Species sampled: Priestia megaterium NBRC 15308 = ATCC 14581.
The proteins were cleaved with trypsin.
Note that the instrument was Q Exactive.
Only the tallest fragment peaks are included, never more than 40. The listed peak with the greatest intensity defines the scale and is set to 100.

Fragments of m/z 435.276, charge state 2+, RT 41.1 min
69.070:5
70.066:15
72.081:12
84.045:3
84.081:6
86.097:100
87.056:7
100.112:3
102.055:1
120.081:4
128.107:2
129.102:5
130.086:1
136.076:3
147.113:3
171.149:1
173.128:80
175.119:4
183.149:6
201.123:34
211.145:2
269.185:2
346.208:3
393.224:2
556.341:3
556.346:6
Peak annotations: Imm-L/I = 86.097, a(2) = 173.128, b(2) = 201.123, Imm-P = 70.066, Imm-K-NH3 = 84.081, y(5) = 556.346, internal IP-CO = 183.149, y(1)-H2O = 129.102, y(3) = 346.208, y(1) = 147.113, Imm-Q-NH3 = 84.045, internal IP = 211.145, y(1)-NH3 = 130.086
Sequence: SLIPIAQK [95%]
PTMs: none; Formula: C40H72N10O11; Calculated monoisotopic mass: 868.5382 Da; Explained intensity: 84%; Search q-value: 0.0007; Precursor neutral mass: 868.537 Da; Stretches of unproven order: S1-L2, P4-I5, A6-Q7